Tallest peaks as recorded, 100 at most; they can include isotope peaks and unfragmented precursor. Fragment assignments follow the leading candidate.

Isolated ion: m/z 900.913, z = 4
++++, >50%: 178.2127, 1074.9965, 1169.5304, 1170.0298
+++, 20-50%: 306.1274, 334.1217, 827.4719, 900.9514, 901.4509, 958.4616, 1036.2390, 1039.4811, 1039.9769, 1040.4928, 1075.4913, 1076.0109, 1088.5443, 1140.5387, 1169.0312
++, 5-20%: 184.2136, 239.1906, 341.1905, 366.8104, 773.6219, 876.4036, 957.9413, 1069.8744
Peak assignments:
mz,ion
306.13,a2
334.12,b2
341.19,y3
827.47,y7
957.94,y16²⁺
1039.48,y17²⁺
1039.98,y17²⁺ isotope
1075.00,y18²⁺
1075.49,y18²⁺ isotope
1140.54,y19²⁺
1169.03,y20²⁺
1169.53,y20²⁺ isotope
1170.03,y20²⁺ 2nd isotope
Best match: M(ox)WPLAFGSGMGLGMAYSNC(cam)QHDFQAPYLLHGK
Confidence: probable, 85%
Other candidates: none
Explained intensity: 53%
Cleavages seen: 8 of 31
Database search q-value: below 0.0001
From protein: MICOS complex subunit MIC10 (MICOS10, Q5TGZ0)
Protein's organism: Homo sapiens
Observed mass: 3599.623 Da

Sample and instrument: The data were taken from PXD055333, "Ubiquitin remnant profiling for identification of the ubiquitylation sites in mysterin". Source organism: Homo sapiens. Sample details: strain: HEK293T; material: cells; genotype: mysterin RING finger and ATPase mutant (H4014N/K2426A/K2775A) overexpression; extract: K-ε-GG ubiquitin remnant peptide enrichment. Proteins were proteolysed with trypsin. These are HCD spectra acquired on Orbitrap Fusion Lumos.